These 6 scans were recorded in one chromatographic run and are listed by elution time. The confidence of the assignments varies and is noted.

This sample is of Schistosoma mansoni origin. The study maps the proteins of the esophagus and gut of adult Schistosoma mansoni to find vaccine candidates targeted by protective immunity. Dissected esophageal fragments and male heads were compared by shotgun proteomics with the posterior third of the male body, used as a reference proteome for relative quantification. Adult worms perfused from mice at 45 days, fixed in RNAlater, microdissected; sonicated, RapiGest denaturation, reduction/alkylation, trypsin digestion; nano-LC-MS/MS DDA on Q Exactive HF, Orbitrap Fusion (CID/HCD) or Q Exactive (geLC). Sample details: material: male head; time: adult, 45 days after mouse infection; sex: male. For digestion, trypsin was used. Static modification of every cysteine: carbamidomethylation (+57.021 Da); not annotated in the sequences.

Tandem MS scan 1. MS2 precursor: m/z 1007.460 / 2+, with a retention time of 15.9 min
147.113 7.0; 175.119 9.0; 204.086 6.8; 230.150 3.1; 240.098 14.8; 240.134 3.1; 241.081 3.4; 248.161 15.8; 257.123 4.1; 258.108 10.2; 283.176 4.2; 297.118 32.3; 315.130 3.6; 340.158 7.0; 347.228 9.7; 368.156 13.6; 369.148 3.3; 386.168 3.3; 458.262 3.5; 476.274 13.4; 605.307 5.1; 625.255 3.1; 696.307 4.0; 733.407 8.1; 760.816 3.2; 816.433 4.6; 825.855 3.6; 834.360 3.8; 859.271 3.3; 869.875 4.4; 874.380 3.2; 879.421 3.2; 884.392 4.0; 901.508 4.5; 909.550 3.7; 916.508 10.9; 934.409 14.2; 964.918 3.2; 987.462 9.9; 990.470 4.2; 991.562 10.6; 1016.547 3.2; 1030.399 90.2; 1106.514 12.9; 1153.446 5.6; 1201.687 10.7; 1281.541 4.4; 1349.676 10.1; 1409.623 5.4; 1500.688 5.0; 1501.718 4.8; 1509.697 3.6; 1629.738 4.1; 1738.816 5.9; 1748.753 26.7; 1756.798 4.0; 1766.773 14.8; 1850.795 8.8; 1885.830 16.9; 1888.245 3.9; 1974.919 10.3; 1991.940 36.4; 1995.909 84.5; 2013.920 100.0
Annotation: 2013.92 (prec); 297.12 (b(3)-H2O); 1748.75 (b(15)-H2O); 248.16 (y(2)); 1766.77 (b(15)); 240.10 (b(2)-H2O); 934.41 (b(16)++); 368.16 (b(4)-H2O); 476.27 (y(4)); 258.11 (b(2)); 1349.68 (y(11)); 347.23 (y(3)); 1850.80 (b(16)-NH3); 733.41 (y(6)); 147.11 (y(1)); 1738.82 (y(15)-H2O); 1153.45 (b(10)); 1409.62 (b(12)); 605.31 (y(5)); 1500.69 (y(12)); 1281.54 (b(11)); 257.12 (int(QGA)); 1756.80 (y(15)); 696.31 (b(12)-H2O++); 834.36 (b(14)++); 315.13 (b(3)); 825.86 (b(14)-NH3++); 458.26 (y(4)-H2O); 241.08 (b(2)-NH3); 386.17 (b(4)); 369.15 (b(4)-NH3); 760.82 (b(13)-H2O++); 230.15 (y(2)-H2O)
Proposed peptide: EQGAQETEEEKKEEVTK with a sodium ion in place of a proton (+21.982 Da) (unlocalised)
Certainty: high

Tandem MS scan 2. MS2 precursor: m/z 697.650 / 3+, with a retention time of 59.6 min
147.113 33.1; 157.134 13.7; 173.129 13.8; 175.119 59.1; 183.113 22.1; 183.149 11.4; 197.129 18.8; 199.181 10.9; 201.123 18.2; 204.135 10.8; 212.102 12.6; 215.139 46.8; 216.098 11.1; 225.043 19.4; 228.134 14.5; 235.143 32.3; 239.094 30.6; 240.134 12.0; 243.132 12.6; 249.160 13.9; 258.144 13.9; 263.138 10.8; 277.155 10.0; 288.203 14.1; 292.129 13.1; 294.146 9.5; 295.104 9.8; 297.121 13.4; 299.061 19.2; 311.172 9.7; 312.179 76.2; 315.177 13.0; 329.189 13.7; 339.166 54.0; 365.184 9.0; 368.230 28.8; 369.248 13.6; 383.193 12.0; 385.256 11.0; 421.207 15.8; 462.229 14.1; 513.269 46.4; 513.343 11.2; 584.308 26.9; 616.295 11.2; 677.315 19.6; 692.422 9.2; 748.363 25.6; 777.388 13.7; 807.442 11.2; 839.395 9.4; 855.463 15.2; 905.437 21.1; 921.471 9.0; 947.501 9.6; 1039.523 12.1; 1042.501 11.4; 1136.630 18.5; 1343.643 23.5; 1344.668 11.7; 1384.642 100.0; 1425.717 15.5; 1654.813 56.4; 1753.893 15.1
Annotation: 1384.64 (y(16)); 147.11 (y(1)); 235.14 (a(2)); 905.44 (y(11)); 462.23 (b(4)); 1042.50 (y(12)); 204.14 (y(2)); 263.14 (b(2))
Proposed peptide: VYQAGGMPGGMHVASDAGGGSGK
Certainty: low

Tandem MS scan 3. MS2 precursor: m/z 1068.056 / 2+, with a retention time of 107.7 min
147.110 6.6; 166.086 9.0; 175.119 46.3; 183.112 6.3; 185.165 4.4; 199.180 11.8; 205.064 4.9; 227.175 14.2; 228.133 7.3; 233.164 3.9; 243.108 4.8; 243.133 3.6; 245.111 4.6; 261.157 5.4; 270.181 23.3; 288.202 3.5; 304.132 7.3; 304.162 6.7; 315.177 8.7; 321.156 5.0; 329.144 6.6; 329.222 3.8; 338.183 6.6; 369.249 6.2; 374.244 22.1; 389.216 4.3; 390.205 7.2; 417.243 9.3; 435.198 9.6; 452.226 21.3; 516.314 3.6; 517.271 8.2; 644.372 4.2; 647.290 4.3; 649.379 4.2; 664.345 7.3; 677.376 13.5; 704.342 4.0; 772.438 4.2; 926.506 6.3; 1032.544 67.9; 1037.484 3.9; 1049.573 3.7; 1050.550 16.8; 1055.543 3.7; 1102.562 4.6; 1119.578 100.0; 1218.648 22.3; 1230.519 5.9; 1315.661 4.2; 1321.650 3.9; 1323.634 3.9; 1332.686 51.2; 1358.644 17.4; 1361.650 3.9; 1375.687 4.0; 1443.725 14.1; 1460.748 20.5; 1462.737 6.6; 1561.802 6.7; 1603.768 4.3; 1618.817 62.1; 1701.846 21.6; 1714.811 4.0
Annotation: 1119.58 (y(9)); 1032.54 (y(8)); 1332.69 (y(11)); 175.12 (y(1)); 270.18 (b(3)); 1218.65 (y(10)); 1701.85 (y(15)-CH4SO); 1460.75 (y(12)); 1443.73 (y(12)-NH3); 417.24 (y(3)); 228.13 (int(QV)); 304.13 (int(VM(+15.99)G)); 304.16 (y(2)); 1561.80 (y(13)); 369.25 (b(4)); 205.06 (int(M(+15.99)G)); 243.11 (int(QN)); 1102.56 (b(11)); 772.44 (y(6)); 644.37 (y(5)); 1315.66 (y(11)-NH3); 516.31 (y(4)); 243.13 (int(IE))
Proposed peptide: GVIVM(+15.99)GTQNVSPYQQVIER with an M+1 precursor
Certainty: very high
Organism: Schistosoma mansoni

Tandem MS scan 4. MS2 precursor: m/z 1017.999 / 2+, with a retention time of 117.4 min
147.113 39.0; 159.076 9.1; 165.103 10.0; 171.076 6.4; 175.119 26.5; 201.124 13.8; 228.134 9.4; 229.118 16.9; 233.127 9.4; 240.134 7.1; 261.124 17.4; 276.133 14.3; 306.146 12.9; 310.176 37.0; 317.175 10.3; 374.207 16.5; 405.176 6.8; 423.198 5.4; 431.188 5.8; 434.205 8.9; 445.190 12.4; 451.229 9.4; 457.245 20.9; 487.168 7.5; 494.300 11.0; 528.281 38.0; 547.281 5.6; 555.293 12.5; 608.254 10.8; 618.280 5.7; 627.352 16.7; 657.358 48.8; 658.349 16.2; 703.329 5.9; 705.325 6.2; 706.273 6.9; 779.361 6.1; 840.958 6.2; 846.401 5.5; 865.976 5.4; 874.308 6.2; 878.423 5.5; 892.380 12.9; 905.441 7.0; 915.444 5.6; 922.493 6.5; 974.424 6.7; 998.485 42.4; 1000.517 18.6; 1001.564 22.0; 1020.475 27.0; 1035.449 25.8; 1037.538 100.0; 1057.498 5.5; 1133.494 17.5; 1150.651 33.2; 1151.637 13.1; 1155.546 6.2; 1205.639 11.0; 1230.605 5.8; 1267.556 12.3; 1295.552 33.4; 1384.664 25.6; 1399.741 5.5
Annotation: 147.11 (y(1)); 528.28 (y(4)); 310.18 (y(2)); 1295.55 (b(11)); 1035.45 (b(9)); 457.25 (y(3)); 627.35 (y(5)); 374.21 (int(PYL)); 306.15 (b(3)); 1267.56 (a(11)); 159.08 (b(2)); 434.21 (b(4)); 1230.61 (y(10))
Proposed peptide: SAFQQN(+0.98)KDDPYLVAFYK
Certainty: moderate
Runners-up: SAFQQ(+0.98)NKDDPYLVAFYK (very low)
Localization is not certain.
Organism: Schistosoma mansoni

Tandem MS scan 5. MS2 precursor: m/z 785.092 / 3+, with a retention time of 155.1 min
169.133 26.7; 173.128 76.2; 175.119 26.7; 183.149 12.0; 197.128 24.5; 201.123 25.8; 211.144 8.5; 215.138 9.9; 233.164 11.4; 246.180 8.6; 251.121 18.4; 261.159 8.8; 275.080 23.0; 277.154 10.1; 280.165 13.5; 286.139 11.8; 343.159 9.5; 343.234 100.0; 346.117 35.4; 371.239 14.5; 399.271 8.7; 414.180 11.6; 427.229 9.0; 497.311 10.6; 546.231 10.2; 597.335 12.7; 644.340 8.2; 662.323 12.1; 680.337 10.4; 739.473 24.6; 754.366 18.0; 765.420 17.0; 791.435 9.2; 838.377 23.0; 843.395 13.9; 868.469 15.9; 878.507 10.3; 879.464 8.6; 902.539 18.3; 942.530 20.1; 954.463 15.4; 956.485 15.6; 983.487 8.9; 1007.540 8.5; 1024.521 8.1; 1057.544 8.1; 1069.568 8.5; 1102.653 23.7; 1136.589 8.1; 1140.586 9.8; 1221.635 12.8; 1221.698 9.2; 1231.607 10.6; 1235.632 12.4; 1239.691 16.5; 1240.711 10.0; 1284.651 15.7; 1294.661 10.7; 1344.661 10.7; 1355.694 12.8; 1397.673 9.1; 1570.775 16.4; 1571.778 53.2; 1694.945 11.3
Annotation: 343.23 (y(3)); 173.13 (a(2)); 346.12 (int(CNA)); 201.12 (b(2)); 739.47 (y(7)); 1102.65 (y(10)); 902.54 (y(8)); 956.49 (b(17)++); 1694.95 (y(15)); 546.23 (b(5)); 343.16 (int(LN(+0.98)N)); 1221.70 (y(11)-H2O); 791.44 (y(14)++); 246.18 (y(2))
Proposed peptide: SLCNALLN(+0.98)NLHTVYPLSVPVK
Certainty: low
Runners-up: SLCNALLNN(+0.98)LHTVYPLSVPVK (low)
Localization is not certain.

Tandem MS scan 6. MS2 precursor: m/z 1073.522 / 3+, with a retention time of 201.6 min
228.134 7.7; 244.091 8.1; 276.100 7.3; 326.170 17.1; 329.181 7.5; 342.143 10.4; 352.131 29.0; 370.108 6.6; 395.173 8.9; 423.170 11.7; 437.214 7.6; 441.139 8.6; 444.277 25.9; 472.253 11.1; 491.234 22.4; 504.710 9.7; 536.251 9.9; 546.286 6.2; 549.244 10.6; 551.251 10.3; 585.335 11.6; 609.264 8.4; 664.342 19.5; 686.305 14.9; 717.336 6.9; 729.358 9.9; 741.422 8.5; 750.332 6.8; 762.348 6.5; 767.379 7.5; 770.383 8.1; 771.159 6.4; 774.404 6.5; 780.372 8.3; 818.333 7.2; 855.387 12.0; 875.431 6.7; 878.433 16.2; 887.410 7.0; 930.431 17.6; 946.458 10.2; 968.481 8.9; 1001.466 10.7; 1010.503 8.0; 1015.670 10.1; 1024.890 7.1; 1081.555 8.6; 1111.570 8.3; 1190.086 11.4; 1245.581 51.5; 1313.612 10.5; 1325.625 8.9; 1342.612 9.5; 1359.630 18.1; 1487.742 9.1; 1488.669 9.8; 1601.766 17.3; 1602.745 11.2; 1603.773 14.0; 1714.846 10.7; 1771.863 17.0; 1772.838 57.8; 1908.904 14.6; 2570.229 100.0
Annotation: 1245.58 (y(10)); 352.13 (b(3)); 1359.63 (y(11)); 930.43 (y(7)); 1601.77 (y(13)); 326.17 (int(PLD)); 1771.86 (y(15)); 686.31 (y(5)); 1908.90 (y(16)); 423.17 (b(4)); 585.34 (b(6)-CH4SO); 472.25 (b(5)-CH4SO); 1001.47 (y(8)); 1714.85 (y(14)); 549.24 (y(4)); 946.46 (y(16)-NH3++); 536.25 (b(5)); 1488.67 (y(12)); 1342.61 (y(11)-NH3); 395.17 (a(4))
Proposed peptide: GM(+15.99)FALLPLDTFSHGILENPFALMHQMDR with an M+1 precursor
Certainty: very high